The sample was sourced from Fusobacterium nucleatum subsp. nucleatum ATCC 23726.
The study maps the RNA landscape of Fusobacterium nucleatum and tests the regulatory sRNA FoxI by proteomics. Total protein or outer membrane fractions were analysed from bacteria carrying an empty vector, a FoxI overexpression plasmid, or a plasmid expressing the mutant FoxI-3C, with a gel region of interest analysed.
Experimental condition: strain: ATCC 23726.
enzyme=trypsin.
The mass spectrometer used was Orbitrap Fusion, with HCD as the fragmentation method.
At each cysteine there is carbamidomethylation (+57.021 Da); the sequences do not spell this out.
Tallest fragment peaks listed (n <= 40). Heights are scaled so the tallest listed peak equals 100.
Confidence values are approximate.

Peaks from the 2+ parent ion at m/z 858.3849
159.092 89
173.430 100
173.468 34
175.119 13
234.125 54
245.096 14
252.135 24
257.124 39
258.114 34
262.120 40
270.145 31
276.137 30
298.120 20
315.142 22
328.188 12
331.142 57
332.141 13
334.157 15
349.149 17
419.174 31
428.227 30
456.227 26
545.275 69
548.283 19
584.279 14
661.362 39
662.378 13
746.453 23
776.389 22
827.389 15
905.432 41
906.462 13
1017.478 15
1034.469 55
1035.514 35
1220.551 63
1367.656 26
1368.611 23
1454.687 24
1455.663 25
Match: NFSFWEEDINTSAR
Match probability: 0.99
PTMs: none; Calculated mass: 1714.7587 Da; Intensity explained: 41%; Bond coverage: 9 of 13; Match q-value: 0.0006; Species: Fusobacterium nucleatum; Stretches of unproven order: N1-F2, N10-A13
Assigned peaks: 159.092 (imm W) | 175.119 (y1) | 234.125 (a2) | 262.120 (b2) | 331.142 (b3-H2O) | 334.157 (int FW) | 349.149 (b3) | 548.283 (y5) | 661.362 (y6) | 776.389 (y7) | 905.432 (y8) | 1034.469 (y9) | 1220.551 (y10)